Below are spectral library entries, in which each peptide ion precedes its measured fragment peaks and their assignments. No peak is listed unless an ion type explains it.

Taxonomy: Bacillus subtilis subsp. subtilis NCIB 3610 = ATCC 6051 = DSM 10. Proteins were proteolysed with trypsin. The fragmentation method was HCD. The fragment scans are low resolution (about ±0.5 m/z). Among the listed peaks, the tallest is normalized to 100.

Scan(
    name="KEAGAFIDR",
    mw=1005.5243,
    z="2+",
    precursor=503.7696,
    m_z=[240.13,258.07,272.99,550.15,551.17,621.23,678.21,679.18,749.26,750.31,832.28,860.32,878.30,879.32],
    abundance=[26.0,13.1,4.6,12.4,4.0,7.4,27.8,11.1,100.0,28.3,3.9,8.0,76.9,24.5],
    ion=["b2-H2O","b2","y2-NH3","y4","y4 isotope","y5","y6","y6 isotope","y7","y7 isotope","b8","y8-H2O","y8","y8 isotope"]
)
Probability correct: 0.99

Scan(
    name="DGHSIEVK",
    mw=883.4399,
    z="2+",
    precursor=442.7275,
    m_z=[246.18,310.15,356.85,397.14,433.89,488.22,492.12,510.20,575.25,621.19,639.15],
    abundance=[29.1,13.7,31.1,13.2,100.0,8.5,8.2,6.8,21.2,8.8,24.2],
    ion=["y2","b3","y6++","b4","p-H2O++","y4","b5-H2O","b5","y5","b6-H2O","b6"]
)
Probability correct: 0.99

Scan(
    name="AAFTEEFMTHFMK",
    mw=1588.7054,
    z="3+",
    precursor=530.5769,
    m_z=[213.06,272.17,278.17,290.19,399.12,425.22,471.18,483.33,502.13,507.07,526.83,535.88,544.29,562.24,600.11,650.70,663.19,664.27,715.39,724.50,794.27,795.32,941.38,942.37,1070.48,1071.48,1199.48],
    abundance=[25.2,19.8,28.9,24.7,22.0,47.3,22.5,16.9,22.8,17.8,36.7,28.4,17.4,51.4,41.7,100.0,61.0,29.6,30.1,74.1,64.3,23.1,78.4,24.1,52.0,28.4,40.8],
    ion=["y3++","b3-H2O","y2","b3","b7++","y3","y7++","y11+++","b5-H2O","y12+++","y8-H2O++","y8++","y4-H2O","y4","y9++","y10++","y5","y5 isotope","y11-H2O++","y11++","y6","y6 isotope","y7","y7 isotope","y8","y8 isotope","y9"]
)
Probability correct: 0.99

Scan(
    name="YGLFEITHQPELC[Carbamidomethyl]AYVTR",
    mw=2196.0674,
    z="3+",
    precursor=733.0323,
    m_z=[221.08,276.15,334.15,375.21,538.15,555.26,609.33,715.36,769.23,770.27,794.67,859.03,882.38,883.48,1017.75,1108.49],
    abundance=[67.0,22.6,28.6,12.1,21.5,20.3,44.8,13.3,30.6,18.8,13.1,15.5,25.1,13.5,24.8,100.0],
    ion=["b2","y2","b3","y3","y4","y9++","y5","b12++","y6","y6 isotope","y13++ or b13++","y14++","y7","y7 isotope","y17++","y9"]
)
Probability correct: 0.99